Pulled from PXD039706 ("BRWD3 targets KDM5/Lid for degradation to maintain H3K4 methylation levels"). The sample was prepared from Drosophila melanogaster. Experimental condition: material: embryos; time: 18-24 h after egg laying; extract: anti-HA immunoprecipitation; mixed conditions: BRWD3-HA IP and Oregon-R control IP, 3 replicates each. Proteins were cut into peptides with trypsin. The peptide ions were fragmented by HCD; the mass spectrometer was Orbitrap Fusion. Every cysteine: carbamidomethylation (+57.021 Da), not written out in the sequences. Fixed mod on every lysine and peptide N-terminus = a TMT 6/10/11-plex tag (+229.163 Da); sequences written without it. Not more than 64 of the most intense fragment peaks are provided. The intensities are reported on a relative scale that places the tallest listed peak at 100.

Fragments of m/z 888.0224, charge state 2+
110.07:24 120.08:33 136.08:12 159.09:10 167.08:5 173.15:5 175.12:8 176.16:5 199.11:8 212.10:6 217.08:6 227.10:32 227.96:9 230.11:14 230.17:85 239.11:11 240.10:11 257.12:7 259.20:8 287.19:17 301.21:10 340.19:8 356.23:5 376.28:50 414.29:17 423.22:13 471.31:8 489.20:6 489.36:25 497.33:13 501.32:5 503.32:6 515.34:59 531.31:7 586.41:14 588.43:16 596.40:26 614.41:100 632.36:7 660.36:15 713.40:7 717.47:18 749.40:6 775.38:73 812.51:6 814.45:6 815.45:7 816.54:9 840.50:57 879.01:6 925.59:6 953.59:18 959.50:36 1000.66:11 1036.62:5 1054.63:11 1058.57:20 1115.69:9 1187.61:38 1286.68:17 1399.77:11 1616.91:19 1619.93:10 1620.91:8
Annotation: 376.28 (y1); 489.36 (y2); 588.43 (y3); 717.47 (y4); 816.54 (y5); 1000.66 (y7); 1115.69 (y8); 287.19 (b1); 531.31 (b3); 660.36 (b4); 775.38 (b5); 959.50 (b7); 1058.57 (b8); 1187.61 (b9); 1286.68 (b10); 1399.77 (b11); 259.20 (a1); 503.32 (a3); 632.36 (a4); 879.01 (prec-H2O 2+); 489.20 (int(PFED)); 120.08 (immonium F); 230.17 (tag ion)
ID: GPFEDIAVEVIK 99%
Modified residues: only the fixed ones | Monoisotopic mass: 1774.0282 Da | Precursor error: +1.1 ppm | Backbone bonds with an ion: 9 of 11 | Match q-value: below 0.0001 | Precursor neutral mass: 1774.030 Da | Order taken from the database: P2-F3, I6-A7